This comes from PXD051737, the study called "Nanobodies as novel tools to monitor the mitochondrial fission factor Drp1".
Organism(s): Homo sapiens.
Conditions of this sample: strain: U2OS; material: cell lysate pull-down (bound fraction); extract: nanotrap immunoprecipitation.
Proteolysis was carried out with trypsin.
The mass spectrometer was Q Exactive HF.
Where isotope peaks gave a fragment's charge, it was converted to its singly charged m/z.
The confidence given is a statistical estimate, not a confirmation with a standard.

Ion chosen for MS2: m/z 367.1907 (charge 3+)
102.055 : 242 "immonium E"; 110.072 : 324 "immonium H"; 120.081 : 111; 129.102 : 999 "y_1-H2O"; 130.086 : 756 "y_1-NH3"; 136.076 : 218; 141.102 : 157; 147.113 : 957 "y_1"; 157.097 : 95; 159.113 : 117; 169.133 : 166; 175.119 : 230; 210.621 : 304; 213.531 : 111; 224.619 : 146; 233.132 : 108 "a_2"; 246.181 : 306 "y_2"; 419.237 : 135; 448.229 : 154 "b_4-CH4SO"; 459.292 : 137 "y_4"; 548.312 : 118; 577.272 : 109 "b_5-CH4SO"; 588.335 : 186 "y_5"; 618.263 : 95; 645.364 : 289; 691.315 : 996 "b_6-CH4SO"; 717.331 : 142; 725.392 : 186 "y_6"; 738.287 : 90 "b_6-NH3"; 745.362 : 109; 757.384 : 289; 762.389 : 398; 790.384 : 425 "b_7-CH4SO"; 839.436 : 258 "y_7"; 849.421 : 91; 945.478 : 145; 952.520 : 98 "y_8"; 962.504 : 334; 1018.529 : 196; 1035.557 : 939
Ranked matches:
* M[Oxidation]LNHENVVK [0.99]
Mods: oxidation on M1
Intensity explained: 56%
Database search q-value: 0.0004
From protein: Serine/threonine-protein kinase Chk1 (CHEK1, O14757)
Location: 61-69
Protein's organism: Homo sapiens
Neutral mass: 1098.550 Da